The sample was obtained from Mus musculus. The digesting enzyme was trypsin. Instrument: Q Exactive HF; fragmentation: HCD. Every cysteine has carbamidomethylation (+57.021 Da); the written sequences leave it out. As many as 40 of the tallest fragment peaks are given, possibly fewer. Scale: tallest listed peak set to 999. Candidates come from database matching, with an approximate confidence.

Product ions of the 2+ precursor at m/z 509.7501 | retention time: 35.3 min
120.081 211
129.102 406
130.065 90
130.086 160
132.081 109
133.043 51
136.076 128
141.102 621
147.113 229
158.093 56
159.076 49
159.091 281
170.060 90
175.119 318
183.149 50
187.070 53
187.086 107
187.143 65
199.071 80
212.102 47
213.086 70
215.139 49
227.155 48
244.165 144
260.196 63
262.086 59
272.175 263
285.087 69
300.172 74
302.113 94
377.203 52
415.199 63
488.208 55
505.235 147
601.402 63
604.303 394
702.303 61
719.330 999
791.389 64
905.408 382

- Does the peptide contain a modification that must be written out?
  No.

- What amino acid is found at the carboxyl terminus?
  That is arginine (R).

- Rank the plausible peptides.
  IWDVNSER (0.99)

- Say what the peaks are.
  175.119 [y1] | 505.235 [y4] | 604.303 [y5] | 719.330 [y6] | 905.408 [y7] | 300.172 [b2] | 415.199 [b3] | 158.093 [y1-NH3] | 488.208 [y4-NH3] | 702.303 [y6-NH3] | 272.175 [a2] | 302.113 [internal-WD] | 159.091 [imm. W]

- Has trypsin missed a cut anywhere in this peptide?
  There are none.